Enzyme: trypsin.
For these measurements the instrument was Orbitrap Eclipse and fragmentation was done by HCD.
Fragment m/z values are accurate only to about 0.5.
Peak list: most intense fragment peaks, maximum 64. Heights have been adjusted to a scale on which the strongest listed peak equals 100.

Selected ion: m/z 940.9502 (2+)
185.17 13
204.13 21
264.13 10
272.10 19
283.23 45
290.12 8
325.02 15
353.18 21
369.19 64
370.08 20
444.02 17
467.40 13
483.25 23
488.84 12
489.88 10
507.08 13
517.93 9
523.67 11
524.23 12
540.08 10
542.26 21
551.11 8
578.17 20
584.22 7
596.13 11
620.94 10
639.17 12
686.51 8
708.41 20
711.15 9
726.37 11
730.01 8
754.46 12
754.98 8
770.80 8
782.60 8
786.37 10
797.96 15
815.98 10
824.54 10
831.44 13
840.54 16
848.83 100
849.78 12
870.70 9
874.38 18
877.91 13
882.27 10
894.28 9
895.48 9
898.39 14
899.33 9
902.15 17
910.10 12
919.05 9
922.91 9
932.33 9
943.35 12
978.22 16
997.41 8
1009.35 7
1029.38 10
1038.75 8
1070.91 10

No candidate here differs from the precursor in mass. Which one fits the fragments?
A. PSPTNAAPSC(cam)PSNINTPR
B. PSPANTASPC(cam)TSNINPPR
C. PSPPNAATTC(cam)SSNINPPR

B, namely PSPANTASPC(cam)TSNINPPR. Series b and y, matched ions: 5 for A, 12 for B and 7 for C.

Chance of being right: 99%
Peak labels: 185.17 (b2) | 264.13 (b3-H2O) | 272.10 (y2) | 353.18 (b4) | 369.19 (y3) | 370.08 (y3 isotope) | 483.25 (y4) | 639.17 (b7) | 726.37 (b8) | 848.83 (y16 2+) | 898.39 (y8) | 899.33 (y8 isotope)